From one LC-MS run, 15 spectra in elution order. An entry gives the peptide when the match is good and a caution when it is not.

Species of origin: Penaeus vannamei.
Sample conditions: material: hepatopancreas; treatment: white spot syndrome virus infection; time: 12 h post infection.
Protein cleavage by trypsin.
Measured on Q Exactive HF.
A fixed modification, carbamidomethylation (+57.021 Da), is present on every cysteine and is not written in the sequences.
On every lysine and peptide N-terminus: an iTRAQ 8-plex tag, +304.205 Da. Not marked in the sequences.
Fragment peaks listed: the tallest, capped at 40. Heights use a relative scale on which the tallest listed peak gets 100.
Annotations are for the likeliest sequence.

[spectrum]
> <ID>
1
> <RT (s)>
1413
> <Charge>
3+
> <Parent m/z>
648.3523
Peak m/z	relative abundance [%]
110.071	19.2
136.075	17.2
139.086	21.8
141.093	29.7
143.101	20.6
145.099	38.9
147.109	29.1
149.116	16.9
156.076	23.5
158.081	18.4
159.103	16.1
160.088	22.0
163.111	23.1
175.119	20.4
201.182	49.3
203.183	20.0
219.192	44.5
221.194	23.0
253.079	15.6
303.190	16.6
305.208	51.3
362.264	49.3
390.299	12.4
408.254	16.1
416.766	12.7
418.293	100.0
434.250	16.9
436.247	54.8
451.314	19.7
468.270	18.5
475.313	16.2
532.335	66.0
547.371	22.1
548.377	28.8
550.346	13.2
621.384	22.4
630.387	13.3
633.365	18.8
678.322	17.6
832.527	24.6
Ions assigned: 136.075 [imm. Y] | 175.119 [y1] | 408.254 [y4-NH3 2+] | 416.766 [y4 2+] | 434.250 [b1] | 633.365 [y8 2+] | 678.322 [b3] | 832.527 [y4]
Best hit: EEN[Deamidated]NYGVPQKR
Confidence: tentative, 40%

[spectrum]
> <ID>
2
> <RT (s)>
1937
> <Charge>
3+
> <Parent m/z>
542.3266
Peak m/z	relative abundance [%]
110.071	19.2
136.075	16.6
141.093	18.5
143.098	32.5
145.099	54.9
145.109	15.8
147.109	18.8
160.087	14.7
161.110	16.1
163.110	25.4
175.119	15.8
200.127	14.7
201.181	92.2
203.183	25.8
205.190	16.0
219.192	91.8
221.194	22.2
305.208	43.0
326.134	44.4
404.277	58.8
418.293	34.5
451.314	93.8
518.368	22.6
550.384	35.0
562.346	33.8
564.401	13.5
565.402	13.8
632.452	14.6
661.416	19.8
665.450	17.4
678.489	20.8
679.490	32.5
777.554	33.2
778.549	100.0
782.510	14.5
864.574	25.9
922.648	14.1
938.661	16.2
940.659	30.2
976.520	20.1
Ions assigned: 451.314 [y1] | 550.384 [y2] | 562.346 [b3] | 661.416 [b4] | 976.520 [b7]
Best hit: GTVVEADVVK
Confidence: confident, 99%
Error: -4.7 ppm
Stretches of unproven order: G1-V3, E5-D7

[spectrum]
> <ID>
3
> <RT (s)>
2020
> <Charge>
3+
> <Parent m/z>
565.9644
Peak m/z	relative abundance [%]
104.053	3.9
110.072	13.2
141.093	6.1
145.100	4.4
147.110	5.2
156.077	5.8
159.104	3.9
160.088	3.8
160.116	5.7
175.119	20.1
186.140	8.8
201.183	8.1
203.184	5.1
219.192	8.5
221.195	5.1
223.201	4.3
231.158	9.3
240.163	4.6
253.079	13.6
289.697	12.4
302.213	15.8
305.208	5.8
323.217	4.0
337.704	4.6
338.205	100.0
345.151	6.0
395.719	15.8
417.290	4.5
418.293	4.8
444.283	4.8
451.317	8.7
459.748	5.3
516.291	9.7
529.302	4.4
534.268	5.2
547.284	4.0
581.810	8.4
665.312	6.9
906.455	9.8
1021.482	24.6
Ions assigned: 104.053 [imm. M] | 175.119 [y1] | 231.158 [b1 2+] | 338.205 [b3 2+] | 395.719 [b4 2+] | 459.748 [b5 2+] | 516.291 [b6 2+] | 534.268 [y4] | 581.810 [b7 2+] | 665.312 [y5] | 906.455 [y7] | 1021.482 [y8]
Best hit: RVN[Deamidated]DQLMMVER
Confidence: confident, 99%
Error: -2.2 ppm
Stretches of unproven order: V2-N3, M8-E10

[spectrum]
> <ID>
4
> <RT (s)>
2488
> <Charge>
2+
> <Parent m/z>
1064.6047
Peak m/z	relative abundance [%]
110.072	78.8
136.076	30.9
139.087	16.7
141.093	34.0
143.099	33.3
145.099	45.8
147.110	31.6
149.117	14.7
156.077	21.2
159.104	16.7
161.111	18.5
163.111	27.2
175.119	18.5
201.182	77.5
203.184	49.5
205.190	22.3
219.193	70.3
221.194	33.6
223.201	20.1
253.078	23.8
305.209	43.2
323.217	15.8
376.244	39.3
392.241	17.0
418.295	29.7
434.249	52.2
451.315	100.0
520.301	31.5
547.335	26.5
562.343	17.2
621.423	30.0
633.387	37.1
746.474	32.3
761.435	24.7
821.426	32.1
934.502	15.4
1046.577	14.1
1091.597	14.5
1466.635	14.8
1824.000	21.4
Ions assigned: 392.241 [b1] | 451.315 [y1] | 520.301 [b3] | 621.423 [y3] | 633.387 [b4] | 746.474 [b5] | 1091.597 [b8]
Best hit: SGALLSEETVTDAVK
Confidence: confident, 99%
Error: +3.0 ppm
Stretches of unproven order: G2-A3, S6-E8, T9-D12, A13-V14

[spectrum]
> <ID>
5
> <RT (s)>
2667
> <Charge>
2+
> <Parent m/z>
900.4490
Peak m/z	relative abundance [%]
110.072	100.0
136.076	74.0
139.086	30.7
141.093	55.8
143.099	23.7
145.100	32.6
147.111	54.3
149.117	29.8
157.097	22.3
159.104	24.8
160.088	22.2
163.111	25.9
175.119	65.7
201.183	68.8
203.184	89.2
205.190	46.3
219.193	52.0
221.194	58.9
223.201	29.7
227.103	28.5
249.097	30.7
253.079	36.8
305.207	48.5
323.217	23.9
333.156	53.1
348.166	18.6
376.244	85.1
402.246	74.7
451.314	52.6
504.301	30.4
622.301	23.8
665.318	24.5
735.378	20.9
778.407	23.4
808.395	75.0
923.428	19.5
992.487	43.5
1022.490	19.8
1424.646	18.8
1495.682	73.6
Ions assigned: 136.076 [imm. Y] | 175.119 [y1] | 402.246 [y3] | 665.318 [b3] | 778.407 [b4] | 808.395 [y6] | 923.428 [y7] | 1022.490 [y8] | 1424.646 [y11] | 1495.682 [b10-NH3]
Best hit: AQ[Deamidated]CIVDQYDNIR
Confidence: confident, 98%
Error: +0.4 ppm
Stretches of unproven order: Q2-C3, Q7-D9, N10-I11

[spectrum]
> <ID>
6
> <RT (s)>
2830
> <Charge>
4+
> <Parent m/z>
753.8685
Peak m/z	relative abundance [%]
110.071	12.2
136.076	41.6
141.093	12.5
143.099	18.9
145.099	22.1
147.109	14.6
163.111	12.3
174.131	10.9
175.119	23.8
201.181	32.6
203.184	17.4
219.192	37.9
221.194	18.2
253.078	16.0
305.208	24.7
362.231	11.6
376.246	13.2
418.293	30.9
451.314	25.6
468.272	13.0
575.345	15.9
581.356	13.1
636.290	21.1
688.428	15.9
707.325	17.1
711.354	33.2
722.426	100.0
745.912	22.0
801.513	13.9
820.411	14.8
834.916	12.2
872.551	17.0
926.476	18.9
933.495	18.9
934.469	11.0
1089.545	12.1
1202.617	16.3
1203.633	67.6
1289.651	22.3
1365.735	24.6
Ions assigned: 136.076 [imm. Y] | 175.119 [y1] | 468.272 [b1] | 711.354 [b3] | 834.916 [y10 2+]
Best hit: YENVQDGYAYAFDKDTYWR
Confidence: doubtful, 25%

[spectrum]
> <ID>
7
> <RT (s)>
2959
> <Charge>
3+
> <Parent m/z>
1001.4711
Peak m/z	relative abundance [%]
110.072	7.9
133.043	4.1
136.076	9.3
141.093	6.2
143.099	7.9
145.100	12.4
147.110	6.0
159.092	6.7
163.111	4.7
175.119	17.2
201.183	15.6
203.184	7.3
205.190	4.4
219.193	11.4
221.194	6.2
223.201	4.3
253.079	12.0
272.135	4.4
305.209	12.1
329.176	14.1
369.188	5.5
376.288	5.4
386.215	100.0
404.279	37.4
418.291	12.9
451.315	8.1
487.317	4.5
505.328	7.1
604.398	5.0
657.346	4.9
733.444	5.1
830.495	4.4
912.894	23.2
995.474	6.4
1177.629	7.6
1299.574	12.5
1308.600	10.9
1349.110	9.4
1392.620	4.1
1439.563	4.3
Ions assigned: 133.043 [imm. C(cam)] | 159.092 [imm. W] | 175.119 [y1] | 272.135 [y2-NH3] | 329.176 [y5 2+] | 369.188 [y3-NH3] | 376.288 [a1] | 386.215 [y3] | 404.279 [b1] | 487.317 [b2-H2O] | 505.328 [b2] | 604.398 [b3] | 657.346 [y5] | 733.444 [b4] | 912.894 [y16 2+] | 1177.629 [b8] | 1299.574 [y23 2+] | 1308.600 [b21 2+]
Best hit: VTVETVEDWGTCMATSSADRDPNR as its M+1 isotope
Confidence: fairly confident, 90%
Stretches of unproven order: T5-D8, W9-D19, R20-D21, P22-N23

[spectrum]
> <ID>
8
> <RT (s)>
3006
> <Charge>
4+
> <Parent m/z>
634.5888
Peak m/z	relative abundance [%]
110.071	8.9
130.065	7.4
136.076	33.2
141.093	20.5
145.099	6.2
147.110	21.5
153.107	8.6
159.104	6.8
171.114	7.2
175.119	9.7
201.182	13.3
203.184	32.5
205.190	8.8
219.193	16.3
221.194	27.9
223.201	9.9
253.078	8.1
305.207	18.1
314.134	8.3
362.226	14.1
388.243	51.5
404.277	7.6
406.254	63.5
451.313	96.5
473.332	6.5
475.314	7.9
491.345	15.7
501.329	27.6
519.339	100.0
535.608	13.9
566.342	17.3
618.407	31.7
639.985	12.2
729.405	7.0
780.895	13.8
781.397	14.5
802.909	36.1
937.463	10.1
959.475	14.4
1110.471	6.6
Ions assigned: 136.076 [imm. Y] | 305.207 [cleaved tag] | 314.134 [int PTD] | 406.254 [b1] | 451.313 [y1] | 491.345 [a2] | 501.329 [b2-H2O] | 519.339 [b2] | 566.342 [y2] | 618.407 [b3] | 729.405 [y3] | 802.909 [y11 2+] | 959.475 [y14 2+]
Best hit: TIVPTDPNVILTEAYDK, carrying a calcium ion in place of two protons (+37.947 Da) at an undetermined site
Confidence: tentative, 40%

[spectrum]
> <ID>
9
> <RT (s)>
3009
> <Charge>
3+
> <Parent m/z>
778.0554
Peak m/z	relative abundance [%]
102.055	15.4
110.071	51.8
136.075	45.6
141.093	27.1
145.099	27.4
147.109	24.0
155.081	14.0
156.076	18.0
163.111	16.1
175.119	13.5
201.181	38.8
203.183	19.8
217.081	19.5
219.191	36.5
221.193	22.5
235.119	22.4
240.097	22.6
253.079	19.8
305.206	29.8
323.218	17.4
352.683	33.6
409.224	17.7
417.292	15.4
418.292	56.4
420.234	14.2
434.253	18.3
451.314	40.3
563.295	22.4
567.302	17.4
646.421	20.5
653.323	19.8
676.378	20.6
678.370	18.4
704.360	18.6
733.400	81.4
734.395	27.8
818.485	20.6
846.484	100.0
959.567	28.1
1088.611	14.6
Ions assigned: 102.055 [imm. E] | 110.071 [imm. H] | 136.075 [imm. Y] | 434.253 [b1] | 563.295 [b2] | 653.323 [y6] | 676.378 [b3] | 733.400 [b4] | 818.485 [a5] | 846.484 [b5] | 959.567 [b6] | 1088.611 [b7]
Best hit: EELGLIEQAYDNPHEALS
Confidence: fairly confident, 90%
Error: -4.0 ppm
Stretches of unproven order: Q8-N12, P13-S18

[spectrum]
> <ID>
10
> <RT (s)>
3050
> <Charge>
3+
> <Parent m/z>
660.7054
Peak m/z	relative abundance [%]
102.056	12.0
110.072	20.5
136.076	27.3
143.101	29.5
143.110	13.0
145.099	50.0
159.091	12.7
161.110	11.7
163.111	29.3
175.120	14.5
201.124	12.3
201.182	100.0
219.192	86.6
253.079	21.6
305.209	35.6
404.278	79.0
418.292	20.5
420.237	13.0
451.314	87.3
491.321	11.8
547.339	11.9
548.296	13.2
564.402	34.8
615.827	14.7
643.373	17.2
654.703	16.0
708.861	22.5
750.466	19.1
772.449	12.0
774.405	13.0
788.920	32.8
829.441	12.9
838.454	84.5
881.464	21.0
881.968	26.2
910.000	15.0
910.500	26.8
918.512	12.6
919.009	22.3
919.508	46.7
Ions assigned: 102.056 [imm. E] | 404.278 [b1] | 451.314 [y1] | 491.321 [b2] | 564.402 [y2] | 654.703 [precursor-H2O 3+] | 772.449 [y4] | 788.920 [y12 2+]
Best hit: VSSTLSSLEGELK plus a sodium ion in place of a proton (+21.982 Da), site not determined
Confidence: tentative, 40%

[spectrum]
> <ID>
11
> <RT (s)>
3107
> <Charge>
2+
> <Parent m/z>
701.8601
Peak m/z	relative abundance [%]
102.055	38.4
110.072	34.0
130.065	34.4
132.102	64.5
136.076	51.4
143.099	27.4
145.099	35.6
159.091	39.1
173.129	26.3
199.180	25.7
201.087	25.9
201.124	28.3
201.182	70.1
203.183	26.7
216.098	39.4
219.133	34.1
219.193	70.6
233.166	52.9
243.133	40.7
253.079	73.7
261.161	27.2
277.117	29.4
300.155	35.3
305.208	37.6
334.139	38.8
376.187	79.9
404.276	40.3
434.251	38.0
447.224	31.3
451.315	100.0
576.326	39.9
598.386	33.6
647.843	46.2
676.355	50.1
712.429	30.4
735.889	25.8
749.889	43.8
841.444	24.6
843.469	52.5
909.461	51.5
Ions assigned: 102.055 [imm. E] | 277.117 [y2-NH3] | 434.251 [b1] | 576.326 [b3] | 909.461 [b6]
Best hit: EAAFEGISQF
Confidence: doubtful, 35%

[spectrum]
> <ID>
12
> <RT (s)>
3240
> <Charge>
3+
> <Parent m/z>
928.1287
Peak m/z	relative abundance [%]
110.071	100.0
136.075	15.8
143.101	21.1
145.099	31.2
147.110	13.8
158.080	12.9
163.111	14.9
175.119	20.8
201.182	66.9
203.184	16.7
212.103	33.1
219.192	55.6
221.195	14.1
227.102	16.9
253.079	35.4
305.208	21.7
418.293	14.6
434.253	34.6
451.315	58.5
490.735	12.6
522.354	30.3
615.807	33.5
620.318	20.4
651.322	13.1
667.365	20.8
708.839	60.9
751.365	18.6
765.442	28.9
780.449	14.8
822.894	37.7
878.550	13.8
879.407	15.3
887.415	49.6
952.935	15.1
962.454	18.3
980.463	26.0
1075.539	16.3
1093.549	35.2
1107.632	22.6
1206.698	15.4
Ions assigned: 110.071 [imm. H] | 434.253 [b1] | 451.315 [y1] | 522.354 [y2] | 615.807 [b8 2+] | 620.318 [b3] | 651.322 [b9 2+] | 708.839 [b10 2+] | 751.365 [b4] | 765.442 [y4] | 822.894 [b12 2+] | 887.415 [b13 2+] | 952.935 [b14 2+] | 962.454 [b6-H2O] | 980.463 [b6] | 1075.539 [b7-H2O] | 1093.549 [b7]
Best hit: EGEMQTLHADLDEMLNEAK
Confidence: confident, 99%
Error: -4.7 ppm
Stretches of unproven order: G2-E3, Q5-T6, L11-D12, N16-E17

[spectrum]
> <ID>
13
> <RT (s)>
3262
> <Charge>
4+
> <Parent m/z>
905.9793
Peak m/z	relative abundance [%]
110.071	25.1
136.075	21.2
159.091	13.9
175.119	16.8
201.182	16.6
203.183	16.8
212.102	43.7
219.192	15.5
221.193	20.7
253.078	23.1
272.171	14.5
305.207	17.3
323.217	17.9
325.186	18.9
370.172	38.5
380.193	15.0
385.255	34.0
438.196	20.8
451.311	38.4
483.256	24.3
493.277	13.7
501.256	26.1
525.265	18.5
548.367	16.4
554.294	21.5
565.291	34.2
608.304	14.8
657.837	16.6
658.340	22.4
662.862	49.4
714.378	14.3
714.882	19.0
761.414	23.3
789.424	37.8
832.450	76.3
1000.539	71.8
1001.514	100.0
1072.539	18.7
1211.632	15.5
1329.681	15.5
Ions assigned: 175.119 [y1] | 212.102 [int PN] | 272.171 [y2] | 325.186 [int PNL] | 370.172 [int PGSQ] | 380.193 [int PAPN] | 385.255 [y3] | 483.256 [y4-NH3] | 493.277 [int PAPNL] | 501.256 [y9 2+] | 525.265 [int PNLAE] | 554.294 [y5-NH3] | 565.291 [b2] | 761.414 [b4] | 789.424 [y7] | 832.450 [b5] | 1000.539 [b7] | 1001.514 [y9] | 1072.539 [y10] | 1211.632 [b9] | 1329.681 [y13]
Best hit: MEPVAPAPNLAEVSVPGSQIASVAPN[Deamidated]AFADLPR
Confidence: fairly confident, 90%
Error: +0.5 ppm
Stretches of unproven order: M1-E2, P3-V4, P6-A7, P8-N9, L10-I20, A21-V23, P25-N26, A27-D30

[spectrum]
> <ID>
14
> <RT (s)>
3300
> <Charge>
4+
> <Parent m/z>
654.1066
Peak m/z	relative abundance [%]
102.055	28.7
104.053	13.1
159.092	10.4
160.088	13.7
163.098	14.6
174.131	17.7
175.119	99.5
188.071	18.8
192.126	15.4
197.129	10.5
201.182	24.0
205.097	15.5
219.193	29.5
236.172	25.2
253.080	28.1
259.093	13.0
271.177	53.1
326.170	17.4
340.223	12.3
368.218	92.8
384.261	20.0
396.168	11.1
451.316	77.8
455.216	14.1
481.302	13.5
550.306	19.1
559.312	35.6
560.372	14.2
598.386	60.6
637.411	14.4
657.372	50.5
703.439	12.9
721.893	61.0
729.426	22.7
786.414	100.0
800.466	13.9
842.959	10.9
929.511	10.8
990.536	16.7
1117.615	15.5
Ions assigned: 102.055 [imm. E] | 104.053 [imm. M] | 197.129 [int PV] | 259.093 [int EE] | 326.170 [int PVE] | 451.316 [y1] | 455.216 [int PVEE] | 550.306 [b7-H2O 2+] | 559.312 [b7 2+] | 598.386 [y2] | 657.372 [b9 2+] | 703.439 [b3] | 721.893 [b10 2+] | 729.426 [y3] | 786.414 [b11 2+] | 800.466 [y4] | 842.959 [b12 2+] | 929.511 [y5] | 1117.615 [b7]
Best hit: REIPESTPVEEIEAMFK
Confidence: confident, 99%
Error: -0.3 ppm
Stretches of unproven order: R1-I3, P4-T7, P8-V9

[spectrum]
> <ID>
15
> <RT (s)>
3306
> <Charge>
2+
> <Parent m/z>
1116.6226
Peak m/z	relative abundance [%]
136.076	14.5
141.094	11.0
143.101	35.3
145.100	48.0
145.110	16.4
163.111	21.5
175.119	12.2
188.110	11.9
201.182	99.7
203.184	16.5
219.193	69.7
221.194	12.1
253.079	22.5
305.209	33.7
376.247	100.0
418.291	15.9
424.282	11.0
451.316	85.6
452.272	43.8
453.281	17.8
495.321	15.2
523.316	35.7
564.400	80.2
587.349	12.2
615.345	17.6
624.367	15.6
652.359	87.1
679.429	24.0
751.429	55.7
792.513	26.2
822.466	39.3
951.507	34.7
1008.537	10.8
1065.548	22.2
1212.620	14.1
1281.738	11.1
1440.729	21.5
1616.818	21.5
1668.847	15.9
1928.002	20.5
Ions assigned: 376.247 [b1] | 451.316 [y1] | 495.321 [a2] | 523.316 [b2] | 564.400 [y2] | 624.367 [a3] | 652.359 [b3] | 679.429 [y3] | 751.429 [b4] | 792.513 [y4] | 822.466 [b5] | 951.507 [b6] | 1008.537 [b7] | 1065.548 [b8] | 1212.620 [b9] | 1281.738 [y9] | 1440.729 [b11] | 1668.847 [b13]
Best hit: AFEVAEGGFLDIDIK
Confidence: confident, 99%
Error: +0.3 ppm
Stretches of unproven order: L10-D11